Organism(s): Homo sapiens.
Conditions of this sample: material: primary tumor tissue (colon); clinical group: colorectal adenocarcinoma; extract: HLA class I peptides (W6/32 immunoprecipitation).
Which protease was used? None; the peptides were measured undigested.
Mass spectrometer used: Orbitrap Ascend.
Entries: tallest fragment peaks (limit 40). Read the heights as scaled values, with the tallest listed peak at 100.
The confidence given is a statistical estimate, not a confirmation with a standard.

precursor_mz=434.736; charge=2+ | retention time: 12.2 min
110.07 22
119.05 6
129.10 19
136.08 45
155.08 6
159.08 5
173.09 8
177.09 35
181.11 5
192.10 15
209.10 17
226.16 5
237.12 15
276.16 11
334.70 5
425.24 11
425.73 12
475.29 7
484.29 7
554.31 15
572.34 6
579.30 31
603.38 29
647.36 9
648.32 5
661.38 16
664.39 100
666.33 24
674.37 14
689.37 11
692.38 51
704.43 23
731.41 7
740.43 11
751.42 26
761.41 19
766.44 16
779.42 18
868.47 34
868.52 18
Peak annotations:
| m/z | ion |
|---|---|
| 177.09 | y2 |
| 731.41 | y9 |
| 209.10 | b2 |
| 579.30 | b7 |
| 692.38 | b8 |
| 779.42 | b9 |
| 159.08 | y2-H2O |
| 674.37 | b8-H2O |
| 761.41 | b9-H2O |
| 181.11 | a2 |
| 664.39 | a8 |
| 751.42 | a9 |
| 425.73 | precursor-H2O²⁺ |
| 868.47 | precursor |
| 110.07 | immonium H |
Leading candidate: HAKGGGALSA
Confidence: 0.99
Modified residues: none
Backbone bonds with an ion: 5 of 9
From protein: Signal recognition particle subunit SRP54 (SRP54, P61011)
Order not shown by the fragments: K3-A7